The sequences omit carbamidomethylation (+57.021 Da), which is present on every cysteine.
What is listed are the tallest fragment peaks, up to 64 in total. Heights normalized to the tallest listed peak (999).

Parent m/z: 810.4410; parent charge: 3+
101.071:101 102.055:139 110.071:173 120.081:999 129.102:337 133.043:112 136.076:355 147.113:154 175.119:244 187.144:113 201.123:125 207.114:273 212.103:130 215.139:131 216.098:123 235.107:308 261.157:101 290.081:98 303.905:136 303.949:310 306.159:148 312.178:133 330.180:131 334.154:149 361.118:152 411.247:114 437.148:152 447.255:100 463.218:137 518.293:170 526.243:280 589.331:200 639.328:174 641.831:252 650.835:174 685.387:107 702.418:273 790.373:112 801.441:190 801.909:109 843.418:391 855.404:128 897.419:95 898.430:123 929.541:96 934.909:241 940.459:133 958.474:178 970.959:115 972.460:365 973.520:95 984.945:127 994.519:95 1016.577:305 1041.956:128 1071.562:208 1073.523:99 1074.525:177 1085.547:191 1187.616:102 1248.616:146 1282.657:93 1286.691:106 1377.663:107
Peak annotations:
mz,ion
147.113,y(1)
447.255,y(3)
518.293,y(4)
589.331,y(5)
702.418,y(6)
929.541,y(8)
1016.577,y(9)
958.474,b(8)
1071.562,b(9)
650.835,b(11)²⁺
129.102,y(1)-H2O
685.387,y(6)-NH3
940.459,b(8)-H2O
1282.657,b(11)-H2O
641.831,b(11)-H2O²⁺
102.055,a(1)
215.139,a(2)
101.071,Q immonium
Candidates: {"ELTKVEEEIQTLSQVLAAK(carb)EK": "90%"}
Molecular formula: C105H181N27O38 | Calculated monoisotopic mass: 2428.3061 Da | Precursor error: -2.0 ppm | Bond coverage: 10 of 20 | From protein: Tumor protein D52 (Tpd52, Q62393) | Residues: 81-101 | Observed mass: 2428.301 Da | Residues whose order the peaks leave open: E1-E8, Q10-T11, Q14-V15, K19-E20

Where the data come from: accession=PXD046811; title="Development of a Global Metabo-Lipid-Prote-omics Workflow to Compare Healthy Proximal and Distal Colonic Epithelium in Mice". Sampled organism(s): Mus musculus. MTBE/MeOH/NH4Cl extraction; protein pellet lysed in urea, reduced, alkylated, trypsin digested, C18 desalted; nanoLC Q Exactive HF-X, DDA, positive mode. Experimental condition: genotype: wild type; health: healthy. Enzymatic digestion was performed using trypsin. Mass spectrometer: Q Exactive HF-X. Fragmentation method: HCD.